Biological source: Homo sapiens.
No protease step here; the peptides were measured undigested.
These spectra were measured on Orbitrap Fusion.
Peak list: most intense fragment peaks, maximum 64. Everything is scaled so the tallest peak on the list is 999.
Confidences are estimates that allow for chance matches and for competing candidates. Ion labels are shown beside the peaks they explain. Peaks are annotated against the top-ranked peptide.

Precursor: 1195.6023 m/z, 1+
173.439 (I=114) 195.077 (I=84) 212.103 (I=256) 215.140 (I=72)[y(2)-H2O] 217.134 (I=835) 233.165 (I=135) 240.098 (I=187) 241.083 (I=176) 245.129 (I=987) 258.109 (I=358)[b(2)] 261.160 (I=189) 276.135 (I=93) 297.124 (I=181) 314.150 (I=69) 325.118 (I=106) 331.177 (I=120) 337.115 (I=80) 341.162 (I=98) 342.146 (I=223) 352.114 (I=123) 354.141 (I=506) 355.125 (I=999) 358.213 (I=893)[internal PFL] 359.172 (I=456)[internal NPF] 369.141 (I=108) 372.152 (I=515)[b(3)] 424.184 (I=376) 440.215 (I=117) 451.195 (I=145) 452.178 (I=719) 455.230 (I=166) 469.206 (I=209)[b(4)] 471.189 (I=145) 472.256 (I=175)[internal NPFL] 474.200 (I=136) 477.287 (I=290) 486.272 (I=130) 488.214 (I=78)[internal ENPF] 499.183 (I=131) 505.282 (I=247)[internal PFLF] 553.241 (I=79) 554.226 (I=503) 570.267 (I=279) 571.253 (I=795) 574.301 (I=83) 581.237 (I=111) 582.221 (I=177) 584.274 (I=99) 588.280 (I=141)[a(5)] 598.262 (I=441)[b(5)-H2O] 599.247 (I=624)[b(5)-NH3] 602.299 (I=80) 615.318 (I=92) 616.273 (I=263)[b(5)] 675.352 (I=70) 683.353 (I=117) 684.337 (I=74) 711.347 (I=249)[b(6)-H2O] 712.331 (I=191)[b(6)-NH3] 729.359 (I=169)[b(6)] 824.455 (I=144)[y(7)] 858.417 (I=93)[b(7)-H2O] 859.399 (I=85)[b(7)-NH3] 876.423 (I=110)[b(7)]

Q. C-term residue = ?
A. Leucine or isoleucine, i.e. L/I.

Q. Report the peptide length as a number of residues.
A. Its length is 10 residues.

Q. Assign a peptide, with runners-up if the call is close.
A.
1. QENPFLFSTI, probability 0.99

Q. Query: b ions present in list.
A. b2, b3, b4, b5, b6 and b7.

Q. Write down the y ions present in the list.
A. y7.